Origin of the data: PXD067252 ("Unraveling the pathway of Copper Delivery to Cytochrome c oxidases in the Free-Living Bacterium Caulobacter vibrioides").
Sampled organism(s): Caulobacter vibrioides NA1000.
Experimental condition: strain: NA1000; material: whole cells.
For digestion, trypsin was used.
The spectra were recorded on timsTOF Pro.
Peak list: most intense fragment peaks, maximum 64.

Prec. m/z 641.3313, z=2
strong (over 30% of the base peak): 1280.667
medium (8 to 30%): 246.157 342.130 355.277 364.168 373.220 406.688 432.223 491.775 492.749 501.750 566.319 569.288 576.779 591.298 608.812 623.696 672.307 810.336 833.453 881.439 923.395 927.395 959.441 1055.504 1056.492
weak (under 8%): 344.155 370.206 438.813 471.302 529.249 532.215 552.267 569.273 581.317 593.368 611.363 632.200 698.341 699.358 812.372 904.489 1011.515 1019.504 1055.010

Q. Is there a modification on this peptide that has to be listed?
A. No, there is none to report.

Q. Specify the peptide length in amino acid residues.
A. Residue count: 11.

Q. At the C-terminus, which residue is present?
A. Arginine, written R.

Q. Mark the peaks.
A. [(246.157, "y_2+"), (432.223, "y_4+"), (569.273, "y_5+"), (812.372, "y_7+"), (406.688, "y_7++"), (927.395, "y_8+"), (1055.504, "y_9+"), (355.277, "b_3+"), (344.155, "y_3-NH3+"), (1019.504, "b_9-NH3+")]

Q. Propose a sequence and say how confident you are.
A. {"LLKDDQHADAR": "99%"}

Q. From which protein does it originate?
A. Two-component receiver domain protein (CCNA_03395, A0A0H3CD58), residues 86 to 96.